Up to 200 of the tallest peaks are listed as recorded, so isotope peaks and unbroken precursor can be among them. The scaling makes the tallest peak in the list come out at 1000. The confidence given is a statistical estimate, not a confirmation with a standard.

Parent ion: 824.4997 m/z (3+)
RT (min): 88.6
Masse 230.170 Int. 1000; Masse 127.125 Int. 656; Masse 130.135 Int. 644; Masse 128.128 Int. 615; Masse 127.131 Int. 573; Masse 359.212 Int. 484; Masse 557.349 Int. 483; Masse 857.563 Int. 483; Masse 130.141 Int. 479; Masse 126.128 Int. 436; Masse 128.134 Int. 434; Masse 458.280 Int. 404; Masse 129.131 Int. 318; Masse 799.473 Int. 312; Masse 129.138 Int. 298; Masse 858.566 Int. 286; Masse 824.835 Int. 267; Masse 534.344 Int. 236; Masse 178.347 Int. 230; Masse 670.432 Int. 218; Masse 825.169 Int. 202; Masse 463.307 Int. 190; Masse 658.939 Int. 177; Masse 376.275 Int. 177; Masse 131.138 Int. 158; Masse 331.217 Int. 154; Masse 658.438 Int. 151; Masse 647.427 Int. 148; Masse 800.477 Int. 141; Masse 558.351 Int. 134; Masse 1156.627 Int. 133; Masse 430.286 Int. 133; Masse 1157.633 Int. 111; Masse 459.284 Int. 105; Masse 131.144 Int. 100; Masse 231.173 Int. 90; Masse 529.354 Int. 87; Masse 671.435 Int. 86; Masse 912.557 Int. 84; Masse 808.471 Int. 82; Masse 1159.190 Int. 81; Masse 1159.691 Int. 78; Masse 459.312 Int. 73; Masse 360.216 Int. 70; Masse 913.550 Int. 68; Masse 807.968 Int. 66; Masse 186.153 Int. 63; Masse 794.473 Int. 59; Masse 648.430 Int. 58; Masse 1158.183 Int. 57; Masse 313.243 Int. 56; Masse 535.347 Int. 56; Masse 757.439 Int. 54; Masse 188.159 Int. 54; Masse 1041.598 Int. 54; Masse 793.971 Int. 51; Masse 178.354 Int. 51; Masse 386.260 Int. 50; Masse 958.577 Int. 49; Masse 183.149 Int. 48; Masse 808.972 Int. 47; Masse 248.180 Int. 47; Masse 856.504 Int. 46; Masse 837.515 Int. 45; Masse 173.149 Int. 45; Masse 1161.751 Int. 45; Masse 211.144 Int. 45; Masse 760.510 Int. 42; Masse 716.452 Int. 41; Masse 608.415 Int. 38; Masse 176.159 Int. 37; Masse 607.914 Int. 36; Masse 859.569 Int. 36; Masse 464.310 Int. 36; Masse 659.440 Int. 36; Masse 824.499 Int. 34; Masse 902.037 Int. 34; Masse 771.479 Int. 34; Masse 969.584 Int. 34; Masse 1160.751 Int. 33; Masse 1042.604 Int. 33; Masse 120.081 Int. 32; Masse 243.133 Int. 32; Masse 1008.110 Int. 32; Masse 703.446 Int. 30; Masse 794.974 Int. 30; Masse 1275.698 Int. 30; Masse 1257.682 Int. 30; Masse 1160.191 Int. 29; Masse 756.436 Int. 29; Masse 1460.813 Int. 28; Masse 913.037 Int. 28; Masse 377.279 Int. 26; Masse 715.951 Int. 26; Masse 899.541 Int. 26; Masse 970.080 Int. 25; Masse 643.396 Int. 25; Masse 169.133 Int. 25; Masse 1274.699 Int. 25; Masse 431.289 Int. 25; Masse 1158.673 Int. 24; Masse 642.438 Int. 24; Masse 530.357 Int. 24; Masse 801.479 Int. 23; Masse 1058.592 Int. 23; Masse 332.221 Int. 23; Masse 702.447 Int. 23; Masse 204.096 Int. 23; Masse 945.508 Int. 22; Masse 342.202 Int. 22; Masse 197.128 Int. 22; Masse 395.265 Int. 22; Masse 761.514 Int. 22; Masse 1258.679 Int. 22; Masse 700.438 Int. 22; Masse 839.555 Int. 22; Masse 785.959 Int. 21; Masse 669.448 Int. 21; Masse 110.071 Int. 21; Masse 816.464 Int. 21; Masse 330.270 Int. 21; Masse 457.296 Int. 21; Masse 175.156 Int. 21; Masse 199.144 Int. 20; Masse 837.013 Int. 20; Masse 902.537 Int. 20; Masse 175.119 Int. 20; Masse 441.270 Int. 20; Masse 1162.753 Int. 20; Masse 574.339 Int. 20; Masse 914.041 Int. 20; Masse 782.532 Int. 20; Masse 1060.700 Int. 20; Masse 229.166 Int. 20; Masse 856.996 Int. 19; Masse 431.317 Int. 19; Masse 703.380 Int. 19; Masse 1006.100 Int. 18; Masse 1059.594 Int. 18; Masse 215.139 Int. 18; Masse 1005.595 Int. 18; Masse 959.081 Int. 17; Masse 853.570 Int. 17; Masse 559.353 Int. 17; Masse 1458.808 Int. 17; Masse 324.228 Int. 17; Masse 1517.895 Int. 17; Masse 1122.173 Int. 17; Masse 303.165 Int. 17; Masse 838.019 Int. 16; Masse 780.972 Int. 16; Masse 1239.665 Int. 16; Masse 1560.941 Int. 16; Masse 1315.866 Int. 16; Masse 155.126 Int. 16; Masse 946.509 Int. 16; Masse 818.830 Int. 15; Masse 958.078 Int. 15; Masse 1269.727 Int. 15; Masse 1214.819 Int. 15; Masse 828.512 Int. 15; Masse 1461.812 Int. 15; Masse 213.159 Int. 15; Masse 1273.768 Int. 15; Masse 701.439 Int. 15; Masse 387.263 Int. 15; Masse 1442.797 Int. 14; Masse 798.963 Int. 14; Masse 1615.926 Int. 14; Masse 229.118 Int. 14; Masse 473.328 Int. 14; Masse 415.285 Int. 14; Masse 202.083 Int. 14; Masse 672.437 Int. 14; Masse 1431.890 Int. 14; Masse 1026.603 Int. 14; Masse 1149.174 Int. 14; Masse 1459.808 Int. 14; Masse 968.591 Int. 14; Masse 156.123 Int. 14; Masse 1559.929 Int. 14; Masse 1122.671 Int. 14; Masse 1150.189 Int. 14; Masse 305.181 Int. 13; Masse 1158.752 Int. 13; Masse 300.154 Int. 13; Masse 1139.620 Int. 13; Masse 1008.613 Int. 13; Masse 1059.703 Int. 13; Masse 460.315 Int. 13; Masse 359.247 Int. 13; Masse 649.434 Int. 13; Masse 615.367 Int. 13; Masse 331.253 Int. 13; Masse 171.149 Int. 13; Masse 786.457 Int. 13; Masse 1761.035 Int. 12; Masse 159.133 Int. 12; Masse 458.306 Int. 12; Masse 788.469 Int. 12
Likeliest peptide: [TMT6plex]-EVVIEIEDTK[TMT6plex]PLLASK[TMT6plex]
Confidence: high
Elemental formula: C104[13C]12H198N21[15N]3O33 | Precursor error: -3.8 ppm | Share of listed intensity explained: 80% | Bonds covered: 15 of 15 | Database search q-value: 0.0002 | Protein match: Myoferlin (Myof, Q69ZN7) | Residues: 1414-1429 | Species: Mus musculus
What each peak is:
376.275,y1
463.307,y2
534.344,y3
647.427,y4
760.510,y5
857.563,y6
1214.819,y7
607.914,y7++
1315.866,y8
658.438,y8++
715.951,y9++
1559.929,y10
837.013,y11++
958.078,y13++
359.212,b1
458.280,b2
557.349,b3
670.432,b4
799.473,b5
912.557,b6
1041.598,b7
1156.627,b8
1257.682,b9
807.968,b10++
856.504,b11++
913.037,b12++
969.584,b13++
359.247,y1-NH3
839.555,y6-H2O
1239.665,b9-H2O
798.963,b10-H2O++
331.217,a1
430.286,a2
529.354,a3
642.438,a4
771.479,a5
818.830,p-NH3+++
824.499,p+++
171.149,internal-VV-CO
183.149,internal-PL-CO
199.144,internal-VV
211.144,internal-PL
213.159,internal-VI
215.139,internal-IE-CO
243.133,internal-IE
324.228,internal-PLL
342.202,internal-VIE
395.265,internal-PLLA
431.317,internal-TK[TMT6plex]-CO
441.270,internal-VVIE
459.312,internal-TK[TMT6plex]
574.339,internal-DTK[TMT6plex]
669.448,internal-TK[TMT6plex]PL
703.380,internal-EDTK[TMT6plex]
230.170,cleaved tag
126.128,tag reporter
127.125,tag reporter
127.131,tag reporter
128.128,tag reporter
128.134,tag reporter
129.131,tag reporter
129.138,tag reporter
130.135,tag reporter
130.141,tag reporter
131.138,tag reporter
131.144,tag reporter
231.173,cleaved tag 13C
332.221,a1 13C
360.216,b1 13C
377.279,y1 13C
431.289,a2 13C
459.284,b2 13C
460.315,internal-TK[TMT6plex] 13C
464.310,y2 13C
530.357,a3 13C
535.347,y3 13C
558.351,b3 13C
559.353,b3 13C2
608.415,y7++ 13C
648.430,y4 13C
649.434,y4 13C2
658.939,y8++ 13C
659.440,y8++ 13C2
671.435,b4 13C
672.437,b4 13C2
716.452,y9++ 13C
761.514,y5 13C
800.477,b5 13C
801.479,b5 13C2
808.471,b10++ 13C
808.972,b10++ 13C2
858.566,y6 13C
859.569,y6 13C2
970.080,b13++ 13C
1042.604,b7 13C
1157.633,b8 13C
1258.679,b9 13C
1560.941,y10 13C

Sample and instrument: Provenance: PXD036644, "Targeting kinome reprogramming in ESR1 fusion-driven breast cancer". Species in the dataset: Homo sapiens and Mus musculus. Sample details: material: patient-derived xenograft tumor; clinical group: ER-positive breast cancer; fraction: 05. Proteins were subjected to digestion with trypsin. Instrument: LTQ Orbitrap; fragmentation: HCD.